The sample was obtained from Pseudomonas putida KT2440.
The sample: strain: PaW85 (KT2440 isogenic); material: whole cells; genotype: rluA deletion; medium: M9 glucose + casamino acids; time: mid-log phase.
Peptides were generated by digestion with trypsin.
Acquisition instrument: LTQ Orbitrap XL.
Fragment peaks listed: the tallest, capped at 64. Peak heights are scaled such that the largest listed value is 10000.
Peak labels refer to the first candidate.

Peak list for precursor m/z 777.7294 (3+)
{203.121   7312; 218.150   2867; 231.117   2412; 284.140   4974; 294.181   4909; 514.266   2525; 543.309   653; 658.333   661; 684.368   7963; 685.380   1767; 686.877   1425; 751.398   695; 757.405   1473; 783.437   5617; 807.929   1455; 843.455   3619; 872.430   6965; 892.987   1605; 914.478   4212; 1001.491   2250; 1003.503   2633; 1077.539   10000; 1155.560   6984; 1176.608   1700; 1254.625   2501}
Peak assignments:
ion	m/z
int MV-CO	203.121
int MV	231.117
int PW	284.140
y2	294.181
y4	514.266
b5	543.309
b6	658.333
y6	684.368
b7	757.405
y7	783.437
b8	872.430
y8	914.478
y9	1077.539
b10	1155.560
y10	1176.608
b11	1254.625
Best candidate: TKVDVDVDPWVYMVGLGYKF
Certainty: 0.95
Other possibilities: TKVDVDVDPWVYMVGIGYKF (0.05)
Molecular formula: C111H163N23O30S | Calculated mass: 2330.1657 Da | Error: +0.3 ppm | Bond coverage: 11 of 19 | Source protein: Outer membrane protein OprG (oprG, Q88QI8) | Position in protein: 208-227 | Protein's organism: Pseudomonas putida | Observed mass: 2330.166 Da | Residues the ladder does not order: T1-V5, P9-W10, G15-L16, G17-Y18, K19-F20